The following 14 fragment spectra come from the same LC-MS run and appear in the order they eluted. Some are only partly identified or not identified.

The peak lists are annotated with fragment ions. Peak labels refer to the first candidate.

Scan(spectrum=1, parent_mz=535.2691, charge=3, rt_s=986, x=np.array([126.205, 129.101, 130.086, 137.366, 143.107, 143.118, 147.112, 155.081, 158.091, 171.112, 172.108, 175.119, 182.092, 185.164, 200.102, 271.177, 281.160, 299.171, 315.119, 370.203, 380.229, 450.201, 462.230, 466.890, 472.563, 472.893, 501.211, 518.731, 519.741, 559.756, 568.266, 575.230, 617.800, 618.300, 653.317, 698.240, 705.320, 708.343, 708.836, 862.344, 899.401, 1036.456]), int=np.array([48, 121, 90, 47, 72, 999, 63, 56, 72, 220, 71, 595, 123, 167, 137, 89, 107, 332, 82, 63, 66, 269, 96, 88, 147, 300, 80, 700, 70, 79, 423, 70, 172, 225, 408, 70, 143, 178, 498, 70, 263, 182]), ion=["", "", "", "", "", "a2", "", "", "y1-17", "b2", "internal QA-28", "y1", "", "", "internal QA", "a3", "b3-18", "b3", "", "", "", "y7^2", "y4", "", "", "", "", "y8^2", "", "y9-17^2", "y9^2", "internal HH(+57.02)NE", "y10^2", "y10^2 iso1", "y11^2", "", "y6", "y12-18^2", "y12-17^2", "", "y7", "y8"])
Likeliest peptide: AVQAVVHH(+57.02)NETADR [0.75]
Measured neutral mass: 1602.785 Da

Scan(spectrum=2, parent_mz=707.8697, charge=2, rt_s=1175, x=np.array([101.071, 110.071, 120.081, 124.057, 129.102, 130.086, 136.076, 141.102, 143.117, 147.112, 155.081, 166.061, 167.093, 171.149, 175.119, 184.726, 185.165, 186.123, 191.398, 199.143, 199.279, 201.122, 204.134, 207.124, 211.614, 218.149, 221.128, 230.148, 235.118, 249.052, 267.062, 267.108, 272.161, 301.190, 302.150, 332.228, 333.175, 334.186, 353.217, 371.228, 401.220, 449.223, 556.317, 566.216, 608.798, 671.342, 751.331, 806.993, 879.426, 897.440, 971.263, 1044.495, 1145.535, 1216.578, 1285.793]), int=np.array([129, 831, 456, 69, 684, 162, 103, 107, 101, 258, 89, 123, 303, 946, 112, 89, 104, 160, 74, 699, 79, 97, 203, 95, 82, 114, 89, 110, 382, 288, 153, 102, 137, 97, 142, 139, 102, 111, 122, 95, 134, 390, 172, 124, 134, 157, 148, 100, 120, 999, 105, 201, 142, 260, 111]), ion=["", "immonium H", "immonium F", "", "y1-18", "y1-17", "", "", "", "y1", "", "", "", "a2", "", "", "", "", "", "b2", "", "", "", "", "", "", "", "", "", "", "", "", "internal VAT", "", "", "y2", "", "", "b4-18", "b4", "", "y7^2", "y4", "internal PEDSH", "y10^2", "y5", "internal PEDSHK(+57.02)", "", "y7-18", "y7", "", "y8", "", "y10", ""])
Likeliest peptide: VVATFPEDSHK(+57.02)K [0.65]; else VVATFPEDSH(+57.02)KK [0.05]
The peaks do not settle the modification site.
Measured neutral mass: 1413.725 Da

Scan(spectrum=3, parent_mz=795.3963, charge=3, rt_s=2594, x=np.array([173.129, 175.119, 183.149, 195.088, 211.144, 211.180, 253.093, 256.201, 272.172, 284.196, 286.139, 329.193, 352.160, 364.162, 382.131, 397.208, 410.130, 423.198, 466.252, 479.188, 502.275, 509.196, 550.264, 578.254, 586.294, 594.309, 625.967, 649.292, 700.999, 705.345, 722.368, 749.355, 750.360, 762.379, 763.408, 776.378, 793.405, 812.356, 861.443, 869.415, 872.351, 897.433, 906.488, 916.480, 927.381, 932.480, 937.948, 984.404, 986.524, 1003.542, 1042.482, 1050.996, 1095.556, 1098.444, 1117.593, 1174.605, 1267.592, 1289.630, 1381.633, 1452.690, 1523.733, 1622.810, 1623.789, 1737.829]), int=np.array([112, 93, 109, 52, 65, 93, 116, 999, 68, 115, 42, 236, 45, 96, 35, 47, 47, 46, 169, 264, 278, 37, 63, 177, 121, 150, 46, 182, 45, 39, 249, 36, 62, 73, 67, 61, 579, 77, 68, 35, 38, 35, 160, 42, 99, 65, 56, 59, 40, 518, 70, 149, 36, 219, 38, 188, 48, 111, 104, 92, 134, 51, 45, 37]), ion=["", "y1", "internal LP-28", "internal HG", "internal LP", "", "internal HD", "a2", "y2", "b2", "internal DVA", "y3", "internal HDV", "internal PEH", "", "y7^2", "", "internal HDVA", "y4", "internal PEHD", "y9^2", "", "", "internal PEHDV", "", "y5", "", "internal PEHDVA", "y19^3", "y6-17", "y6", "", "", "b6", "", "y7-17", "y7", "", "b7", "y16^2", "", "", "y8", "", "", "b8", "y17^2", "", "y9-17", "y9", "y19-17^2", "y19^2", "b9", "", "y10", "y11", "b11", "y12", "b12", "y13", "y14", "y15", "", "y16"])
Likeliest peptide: (+57.02)-LLPEHDVAYDGNPLAQQHGPR [0.70]
Measured neutral mass: 2383.167 Da

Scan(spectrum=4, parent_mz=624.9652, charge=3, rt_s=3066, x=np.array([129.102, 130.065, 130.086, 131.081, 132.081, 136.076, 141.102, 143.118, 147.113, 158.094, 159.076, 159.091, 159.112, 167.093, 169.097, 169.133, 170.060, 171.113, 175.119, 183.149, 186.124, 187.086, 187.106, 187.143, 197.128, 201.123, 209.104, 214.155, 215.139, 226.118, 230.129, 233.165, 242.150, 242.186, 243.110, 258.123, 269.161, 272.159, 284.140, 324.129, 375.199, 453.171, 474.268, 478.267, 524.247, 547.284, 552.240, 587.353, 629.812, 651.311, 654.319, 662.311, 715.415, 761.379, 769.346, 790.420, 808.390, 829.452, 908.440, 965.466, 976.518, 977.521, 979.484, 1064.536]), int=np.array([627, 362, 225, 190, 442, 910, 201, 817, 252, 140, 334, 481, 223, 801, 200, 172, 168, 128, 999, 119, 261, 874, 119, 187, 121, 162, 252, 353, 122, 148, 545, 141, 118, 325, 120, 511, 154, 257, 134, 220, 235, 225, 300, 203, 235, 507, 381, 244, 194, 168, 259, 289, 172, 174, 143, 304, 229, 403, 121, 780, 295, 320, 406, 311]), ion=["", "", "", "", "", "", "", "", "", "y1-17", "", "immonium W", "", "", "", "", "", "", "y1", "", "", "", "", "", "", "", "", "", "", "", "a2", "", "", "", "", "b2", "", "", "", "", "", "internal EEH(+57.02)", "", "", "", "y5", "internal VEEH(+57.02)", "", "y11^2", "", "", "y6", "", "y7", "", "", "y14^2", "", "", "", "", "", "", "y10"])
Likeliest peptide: AWVEEH(+57.02)VGFVDSAVDR [0.70]
Measured neutral mass: 1871.874 Da

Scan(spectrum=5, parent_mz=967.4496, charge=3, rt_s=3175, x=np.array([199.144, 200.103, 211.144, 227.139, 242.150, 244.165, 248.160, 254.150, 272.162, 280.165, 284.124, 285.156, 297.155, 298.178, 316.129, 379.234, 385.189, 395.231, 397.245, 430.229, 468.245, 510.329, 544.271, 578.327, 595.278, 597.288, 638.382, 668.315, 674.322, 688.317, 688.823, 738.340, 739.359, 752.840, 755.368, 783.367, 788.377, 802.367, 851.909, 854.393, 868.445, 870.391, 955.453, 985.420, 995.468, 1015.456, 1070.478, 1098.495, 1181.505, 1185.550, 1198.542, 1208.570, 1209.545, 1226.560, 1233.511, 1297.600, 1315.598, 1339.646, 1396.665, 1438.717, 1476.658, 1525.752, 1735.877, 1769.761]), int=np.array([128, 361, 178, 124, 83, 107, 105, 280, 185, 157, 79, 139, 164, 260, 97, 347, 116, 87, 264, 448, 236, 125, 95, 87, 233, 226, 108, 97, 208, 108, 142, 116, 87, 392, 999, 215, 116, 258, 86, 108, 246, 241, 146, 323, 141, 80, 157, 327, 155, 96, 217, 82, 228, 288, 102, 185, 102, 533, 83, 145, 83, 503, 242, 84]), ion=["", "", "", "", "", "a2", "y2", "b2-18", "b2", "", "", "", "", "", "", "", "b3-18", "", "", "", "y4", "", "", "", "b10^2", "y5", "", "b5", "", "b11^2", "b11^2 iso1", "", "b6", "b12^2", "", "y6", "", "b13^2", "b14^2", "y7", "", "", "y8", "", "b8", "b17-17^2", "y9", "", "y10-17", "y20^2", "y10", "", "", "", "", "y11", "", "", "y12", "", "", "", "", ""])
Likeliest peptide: (+57.02)-LTMQHAQQHGWEVVQDTAWEGYTK [0.65]
Measured neutral mass: 2899.327 Da

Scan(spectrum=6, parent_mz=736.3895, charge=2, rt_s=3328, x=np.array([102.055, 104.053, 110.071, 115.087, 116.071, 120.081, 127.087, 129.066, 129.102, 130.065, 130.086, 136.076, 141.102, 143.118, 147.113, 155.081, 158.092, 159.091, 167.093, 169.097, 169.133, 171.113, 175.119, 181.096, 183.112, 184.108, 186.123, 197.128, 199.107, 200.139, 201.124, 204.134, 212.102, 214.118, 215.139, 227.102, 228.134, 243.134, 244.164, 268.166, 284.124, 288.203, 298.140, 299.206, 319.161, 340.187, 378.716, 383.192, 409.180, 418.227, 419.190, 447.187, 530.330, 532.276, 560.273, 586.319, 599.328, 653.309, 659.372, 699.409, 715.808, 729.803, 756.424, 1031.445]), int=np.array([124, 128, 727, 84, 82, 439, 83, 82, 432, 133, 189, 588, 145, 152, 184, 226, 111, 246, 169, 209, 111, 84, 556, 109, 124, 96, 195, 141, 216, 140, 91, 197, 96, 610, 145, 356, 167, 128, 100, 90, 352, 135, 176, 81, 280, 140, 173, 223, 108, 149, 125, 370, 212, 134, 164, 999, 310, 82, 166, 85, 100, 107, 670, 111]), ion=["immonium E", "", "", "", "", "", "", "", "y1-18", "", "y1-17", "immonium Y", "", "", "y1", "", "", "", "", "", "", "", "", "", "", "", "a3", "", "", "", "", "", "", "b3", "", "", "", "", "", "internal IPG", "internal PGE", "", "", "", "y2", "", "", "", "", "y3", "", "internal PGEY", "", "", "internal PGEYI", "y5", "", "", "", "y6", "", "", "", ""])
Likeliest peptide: GGVIPGEYIPAVD(+57.02)K [0.40]
Measured neutral mass: 1470.764 Da

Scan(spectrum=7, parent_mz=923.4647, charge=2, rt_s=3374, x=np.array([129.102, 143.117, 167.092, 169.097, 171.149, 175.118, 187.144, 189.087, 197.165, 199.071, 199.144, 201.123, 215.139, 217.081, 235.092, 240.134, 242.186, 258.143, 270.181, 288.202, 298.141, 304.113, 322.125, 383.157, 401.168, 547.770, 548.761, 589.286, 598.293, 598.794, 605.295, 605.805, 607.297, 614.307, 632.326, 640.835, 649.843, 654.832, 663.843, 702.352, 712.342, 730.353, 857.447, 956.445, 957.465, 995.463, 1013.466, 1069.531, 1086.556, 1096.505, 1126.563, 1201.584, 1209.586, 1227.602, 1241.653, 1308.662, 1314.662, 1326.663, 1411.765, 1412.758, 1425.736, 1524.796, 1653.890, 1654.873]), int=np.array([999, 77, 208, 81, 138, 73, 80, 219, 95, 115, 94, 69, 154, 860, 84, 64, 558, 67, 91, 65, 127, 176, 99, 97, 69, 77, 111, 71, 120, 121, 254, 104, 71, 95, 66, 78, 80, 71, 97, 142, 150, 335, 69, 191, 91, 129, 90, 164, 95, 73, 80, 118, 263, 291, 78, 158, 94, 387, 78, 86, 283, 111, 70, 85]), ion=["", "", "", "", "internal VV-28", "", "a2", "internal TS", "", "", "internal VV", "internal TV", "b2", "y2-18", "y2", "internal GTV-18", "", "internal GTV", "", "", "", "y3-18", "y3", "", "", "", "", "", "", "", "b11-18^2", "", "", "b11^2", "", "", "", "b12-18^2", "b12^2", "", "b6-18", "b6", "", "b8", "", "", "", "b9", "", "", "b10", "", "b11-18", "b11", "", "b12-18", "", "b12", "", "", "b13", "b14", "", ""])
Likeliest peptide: ITSFSH(+57.02)PEIGTVVVSES [0.65]
Measured neutral mass: 1844.915 Da

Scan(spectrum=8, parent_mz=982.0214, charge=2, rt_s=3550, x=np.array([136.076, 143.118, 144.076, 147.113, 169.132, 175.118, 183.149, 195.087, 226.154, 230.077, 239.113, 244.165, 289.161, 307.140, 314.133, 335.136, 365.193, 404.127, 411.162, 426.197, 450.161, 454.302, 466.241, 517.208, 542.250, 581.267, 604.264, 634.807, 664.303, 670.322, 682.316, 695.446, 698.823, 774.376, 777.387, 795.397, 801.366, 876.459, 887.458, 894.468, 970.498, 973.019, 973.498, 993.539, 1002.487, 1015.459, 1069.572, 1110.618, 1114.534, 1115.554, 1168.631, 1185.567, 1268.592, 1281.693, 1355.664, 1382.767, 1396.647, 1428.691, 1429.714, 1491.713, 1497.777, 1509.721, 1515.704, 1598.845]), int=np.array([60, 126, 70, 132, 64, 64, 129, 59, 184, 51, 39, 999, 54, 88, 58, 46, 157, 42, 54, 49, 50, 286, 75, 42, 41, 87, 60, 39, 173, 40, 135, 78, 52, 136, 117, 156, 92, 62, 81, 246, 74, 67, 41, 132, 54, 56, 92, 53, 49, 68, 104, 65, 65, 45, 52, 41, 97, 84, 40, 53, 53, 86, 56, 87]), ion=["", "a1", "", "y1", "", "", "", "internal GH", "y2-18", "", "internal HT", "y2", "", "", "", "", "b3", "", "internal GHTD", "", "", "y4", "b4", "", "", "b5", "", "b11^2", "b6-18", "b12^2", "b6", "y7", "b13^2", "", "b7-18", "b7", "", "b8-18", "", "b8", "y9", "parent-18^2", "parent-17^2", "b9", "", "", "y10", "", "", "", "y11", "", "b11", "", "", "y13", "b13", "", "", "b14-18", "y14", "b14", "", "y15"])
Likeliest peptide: (+57.02)-LGHTDTLVVC(+57.02)DAGLPIPK [0.50]; else LGH(+57.02)TDTLVVC(+57.02)DAGLPIPK [0.20]
The peaks do not settle the modification site.
Measured neutral mass: 1962.028 Da

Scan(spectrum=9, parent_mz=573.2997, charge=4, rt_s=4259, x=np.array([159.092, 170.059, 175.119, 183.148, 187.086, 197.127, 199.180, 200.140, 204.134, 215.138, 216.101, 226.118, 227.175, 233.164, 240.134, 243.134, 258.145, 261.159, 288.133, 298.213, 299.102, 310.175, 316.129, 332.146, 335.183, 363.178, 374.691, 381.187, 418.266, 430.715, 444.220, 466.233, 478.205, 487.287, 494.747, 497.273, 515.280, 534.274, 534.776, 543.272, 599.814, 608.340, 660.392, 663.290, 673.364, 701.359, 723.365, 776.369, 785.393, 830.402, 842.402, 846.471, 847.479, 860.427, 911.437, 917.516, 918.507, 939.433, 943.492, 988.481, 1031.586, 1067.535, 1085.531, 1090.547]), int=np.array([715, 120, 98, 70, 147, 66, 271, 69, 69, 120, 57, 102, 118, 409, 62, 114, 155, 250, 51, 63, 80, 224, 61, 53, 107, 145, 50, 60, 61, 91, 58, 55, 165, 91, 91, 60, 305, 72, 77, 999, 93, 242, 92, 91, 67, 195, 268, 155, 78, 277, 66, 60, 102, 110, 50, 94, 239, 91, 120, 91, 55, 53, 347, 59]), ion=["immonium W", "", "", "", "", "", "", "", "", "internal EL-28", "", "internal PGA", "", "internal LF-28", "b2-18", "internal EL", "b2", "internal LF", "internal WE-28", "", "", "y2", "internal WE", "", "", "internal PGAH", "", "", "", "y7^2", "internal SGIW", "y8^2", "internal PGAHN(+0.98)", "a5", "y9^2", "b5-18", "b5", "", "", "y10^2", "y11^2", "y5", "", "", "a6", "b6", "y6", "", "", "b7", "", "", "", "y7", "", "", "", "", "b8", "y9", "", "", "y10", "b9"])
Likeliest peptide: KESGIWELFIPGAHN(+0.98)GQLYK selected as M+2 [0.80]
Measured neutral mass: 2289.170 Da (M+2 peak)

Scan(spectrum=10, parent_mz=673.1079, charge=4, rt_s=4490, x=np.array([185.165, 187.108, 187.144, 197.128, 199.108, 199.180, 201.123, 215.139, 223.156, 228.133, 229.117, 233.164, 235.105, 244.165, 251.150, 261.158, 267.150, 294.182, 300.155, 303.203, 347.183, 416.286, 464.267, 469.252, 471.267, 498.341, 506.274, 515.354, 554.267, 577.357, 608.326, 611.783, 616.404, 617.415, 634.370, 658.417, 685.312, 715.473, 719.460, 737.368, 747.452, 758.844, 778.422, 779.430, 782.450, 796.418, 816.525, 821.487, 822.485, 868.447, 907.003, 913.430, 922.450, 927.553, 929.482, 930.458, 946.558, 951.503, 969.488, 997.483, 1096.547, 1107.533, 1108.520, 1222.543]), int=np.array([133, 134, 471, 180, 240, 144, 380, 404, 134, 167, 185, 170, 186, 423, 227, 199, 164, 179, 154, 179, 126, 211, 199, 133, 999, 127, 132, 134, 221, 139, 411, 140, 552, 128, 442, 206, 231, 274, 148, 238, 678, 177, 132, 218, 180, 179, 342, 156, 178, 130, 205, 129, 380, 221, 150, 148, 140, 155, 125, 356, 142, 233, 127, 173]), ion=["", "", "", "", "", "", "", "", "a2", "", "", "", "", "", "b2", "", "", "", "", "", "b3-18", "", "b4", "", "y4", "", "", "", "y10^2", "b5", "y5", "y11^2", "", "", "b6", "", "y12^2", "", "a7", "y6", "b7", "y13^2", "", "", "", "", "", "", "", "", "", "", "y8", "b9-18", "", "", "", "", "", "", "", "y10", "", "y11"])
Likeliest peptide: HLNVLGLPTILFFDGQGQEHPQAR selected as M+2 [0.99]
Elemental formula: C122H187N35O34; Explained intensity: 38%; Measured neutral mass: 2688.402 Da (M+2 peak); Order not fixed by the main ion series: H1-L2, N3-V4, P8-L11, G15-Q16, G17-Q18, P21-R24

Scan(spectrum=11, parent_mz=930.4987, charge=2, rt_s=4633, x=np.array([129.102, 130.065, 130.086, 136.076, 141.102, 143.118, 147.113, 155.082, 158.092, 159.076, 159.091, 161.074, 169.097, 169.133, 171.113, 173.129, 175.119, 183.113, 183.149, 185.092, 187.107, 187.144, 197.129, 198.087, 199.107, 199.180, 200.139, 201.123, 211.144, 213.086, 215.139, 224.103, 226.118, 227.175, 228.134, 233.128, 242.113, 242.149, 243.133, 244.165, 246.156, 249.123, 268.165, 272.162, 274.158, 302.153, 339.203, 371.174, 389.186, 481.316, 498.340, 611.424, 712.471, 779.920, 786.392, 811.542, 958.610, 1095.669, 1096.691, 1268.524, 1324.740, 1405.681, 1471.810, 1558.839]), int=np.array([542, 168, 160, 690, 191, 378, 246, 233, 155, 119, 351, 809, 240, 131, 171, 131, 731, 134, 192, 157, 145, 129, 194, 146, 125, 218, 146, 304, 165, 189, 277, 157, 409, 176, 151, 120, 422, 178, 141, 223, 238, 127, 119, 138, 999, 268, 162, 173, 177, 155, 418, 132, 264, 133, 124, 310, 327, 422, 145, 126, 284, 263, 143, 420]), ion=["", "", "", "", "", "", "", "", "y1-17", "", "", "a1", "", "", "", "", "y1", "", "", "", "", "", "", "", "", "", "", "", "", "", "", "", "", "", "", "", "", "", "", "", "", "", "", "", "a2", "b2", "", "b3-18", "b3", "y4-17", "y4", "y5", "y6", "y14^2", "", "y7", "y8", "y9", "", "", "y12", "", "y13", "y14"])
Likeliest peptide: (+57.02)-MLSFGGDHFVTLPLLR [0.60]; else M(+57.02)LSFGGDHFVTLPLLR [0.10]
The peaks do not settle the modification site.
Measured neutral mass: 1858.983 Da

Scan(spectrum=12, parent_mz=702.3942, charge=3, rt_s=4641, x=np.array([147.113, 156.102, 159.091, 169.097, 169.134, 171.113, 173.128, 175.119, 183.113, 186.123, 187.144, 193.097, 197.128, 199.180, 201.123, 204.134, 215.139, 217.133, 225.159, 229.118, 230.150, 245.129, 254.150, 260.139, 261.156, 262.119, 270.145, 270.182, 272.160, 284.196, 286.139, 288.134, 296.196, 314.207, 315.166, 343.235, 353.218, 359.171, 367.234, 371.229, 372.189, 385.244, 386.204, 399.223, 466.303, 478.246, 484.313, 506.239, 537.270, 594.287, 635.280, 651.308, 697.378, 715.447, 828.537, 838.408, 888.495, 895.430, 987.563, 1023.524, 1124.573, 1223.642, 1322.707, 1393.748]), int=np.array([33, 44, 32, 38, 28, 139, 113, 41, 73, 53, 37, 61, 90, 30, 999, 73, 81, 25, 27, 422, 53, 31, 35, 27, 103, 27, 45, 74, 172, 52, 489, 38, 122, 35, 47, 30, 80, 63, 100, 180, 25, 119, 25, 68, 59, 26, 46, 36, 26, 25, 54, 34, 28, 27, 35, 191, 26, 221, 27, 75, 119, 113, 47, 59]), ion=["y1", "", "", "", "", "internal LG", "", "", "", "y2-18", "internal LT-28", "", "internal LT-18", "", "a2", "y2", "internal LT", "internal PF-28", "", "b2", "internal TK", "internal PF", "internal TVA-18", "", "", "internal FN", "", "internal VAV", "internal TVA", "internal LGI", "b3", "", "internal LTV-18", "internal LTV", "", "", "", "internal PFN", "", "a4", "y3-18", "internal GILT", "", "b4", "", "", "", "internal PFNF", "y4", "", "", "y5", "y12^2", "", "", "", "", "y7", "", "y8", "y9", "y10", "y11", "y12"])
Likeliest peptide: DLGILTVAVVTKPFNFE(+57.02)GK [0.35]; else DLGILTVAVVTKPFNFEGK(+57.02) [0.20]; else DLGILTVAVVTK(+57.02)PFNFEGK [0.15]
The peaks do not settle the modification site.
Measured neutral mass: 2104.161 Da

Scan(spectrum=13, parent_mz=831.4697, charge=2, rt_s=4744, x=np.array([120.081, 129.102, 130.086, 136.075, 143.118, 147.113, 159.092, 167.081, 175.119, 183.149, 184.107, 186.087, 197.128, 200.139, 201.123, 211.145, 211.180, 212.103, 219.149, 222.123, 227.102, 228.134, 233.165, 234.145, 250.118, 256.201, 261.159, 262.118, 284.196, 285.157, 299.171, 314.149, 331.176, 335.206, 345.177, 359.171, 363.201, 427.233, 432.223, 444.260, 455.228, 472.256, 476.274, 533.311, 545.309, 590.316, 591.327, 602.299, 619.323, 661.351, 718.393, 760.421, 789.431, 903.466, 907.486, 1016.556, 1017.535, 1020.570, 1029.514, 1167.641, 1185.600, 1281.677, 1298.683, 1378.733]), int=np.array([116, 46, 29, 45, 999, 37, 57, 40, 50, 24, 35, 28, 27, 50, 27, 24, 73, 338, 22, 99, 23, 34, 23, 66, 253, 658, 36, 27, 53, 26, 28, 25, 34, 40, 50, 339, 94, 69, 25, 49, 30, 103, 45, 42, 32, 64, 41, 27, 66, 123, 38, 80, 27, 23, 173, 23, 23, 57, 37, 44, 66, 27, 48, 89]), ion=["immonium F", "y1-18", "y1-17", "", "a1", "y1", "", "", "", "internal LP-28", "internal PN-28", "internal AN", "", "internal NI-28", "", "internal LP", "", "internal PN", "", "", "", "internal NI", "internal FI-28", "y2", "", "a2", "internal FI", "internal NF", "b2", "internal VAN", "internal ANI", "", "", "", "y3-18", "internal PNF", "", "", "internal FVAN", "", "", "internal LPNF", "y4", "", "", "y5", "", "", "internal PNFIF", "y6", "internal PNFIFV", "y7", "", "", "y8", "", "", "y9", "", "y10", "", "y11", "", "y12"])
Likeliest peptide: (+57.02)-LLPNFIFVANIESK [0.75]
Measured neutral mass: 1660.925 Da

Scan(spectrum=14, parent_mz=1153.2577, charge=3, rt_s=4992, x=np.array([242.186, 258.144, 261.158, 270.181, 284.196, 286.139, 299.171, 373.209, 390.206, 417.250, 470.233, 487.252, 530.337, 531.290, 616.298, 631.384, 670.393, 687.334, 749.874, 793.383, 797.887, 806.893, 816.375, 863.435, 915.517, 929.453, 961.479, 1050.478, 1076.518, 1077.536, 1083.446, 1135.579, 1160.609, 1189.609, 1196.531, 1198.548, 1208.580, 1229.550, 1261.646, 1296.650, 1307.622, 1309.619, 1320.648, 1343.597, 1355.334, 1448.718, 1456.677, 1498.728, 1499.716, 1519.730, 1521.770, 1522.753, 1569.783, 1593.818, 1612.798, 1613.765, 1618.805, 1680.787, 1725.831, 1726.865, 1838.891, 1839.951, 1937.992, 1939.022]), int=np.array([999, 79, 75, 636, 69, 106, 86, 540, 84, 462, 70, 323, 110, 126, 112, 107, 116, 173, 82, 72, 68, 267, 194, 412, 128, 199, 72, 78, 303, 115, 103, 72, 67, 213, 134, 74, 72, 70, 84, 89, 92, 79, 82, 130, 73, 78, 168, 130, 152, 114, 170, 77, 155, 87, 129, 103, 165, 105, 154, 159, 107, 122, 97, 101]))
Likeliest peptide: no peptide assigned
Measured neutral mass: 3456.751 Da

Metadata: The sample analysed here came from Escherichia coli. The peptides result from digestion with trypsin. MS instrument: Q Exactive | fragmentation: HCD.